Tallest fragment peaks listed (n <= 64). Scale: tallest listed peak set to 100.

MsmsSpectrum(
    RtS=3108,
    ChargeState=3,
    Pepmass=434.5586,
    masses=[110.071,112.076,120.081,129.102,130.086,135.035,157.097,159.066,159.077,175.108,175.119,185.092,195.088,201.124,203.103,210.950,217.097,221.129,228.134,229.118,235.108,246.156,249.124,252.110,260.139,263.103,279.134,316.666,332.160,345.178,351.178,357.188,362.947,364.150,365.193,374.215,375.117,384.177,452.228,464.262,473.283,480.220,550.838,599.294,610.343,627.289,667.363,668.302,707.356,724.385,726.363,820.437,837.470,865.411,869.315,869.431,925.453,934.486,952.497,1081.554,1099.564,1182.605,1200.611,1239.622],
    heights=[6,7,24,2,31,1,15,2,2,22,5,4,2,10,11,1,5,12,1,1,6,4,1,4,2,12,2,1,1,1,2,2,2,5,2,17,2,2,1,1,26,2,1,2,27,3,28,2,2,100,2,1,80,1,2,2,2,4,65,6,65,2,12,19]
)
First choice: TTFDLGGHVQAR, almost certain, 99%
Modified residues: none
Formula: C56H88N18O18
Mass error: +1.2 ppm
Share of listed intensity explained: 83%
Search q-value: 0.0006
From protein: Small COPII coat GTPase SAR1B (SAR1B, Q9Y6B6)
Position in protein: 72-83
Order not shown by the fragments: none
Fragment annotation: y7 = 724.385, y8 = 837.470, y9 = 952.497, y10 = 1099.564, y6 = 667.363, y5 = 610.343, y4 = 473.283, immonium F = 120.081, a2 = 175.108, y3 = 374.215, y11 = 1200.611, FD internal = 263.103, TF-CO internal = 221.129, b2 = 203.103, DL-CO internal = 201.124, y10-H2O = 1081.554, FD-CO internal = 235.108, immonium H = 110.071, y1 = 175.119, TFD internal = 364.150, y9-H2O = 934.486, b2-H2O = 185.092, y2 = 246.156, GGH internal = 252.110, y11-H2O = 1182.605, y7-NH3 = 707.356, HVQ internal = 365.193, GH internal = 195.088, GGHV internal = 351.178, y3-NH3 = 357.188, b3-H2O = 332.160, VQ internal = 228.134, TF internal = 249.124, DL internal = 229.118, y8-NH3 = 820.437

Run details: Sample: Homo sapiens. Conditions of this sample: material: primary tumor tissue (colon); clinical group: colorectal adenocarcinoma; extract: HLA class I peptides (W6/32 immunoprecipitation). Protease treatment was omitted before the peptides were measured. Tandem mass spectra were obtained on Orbitrap Ascend.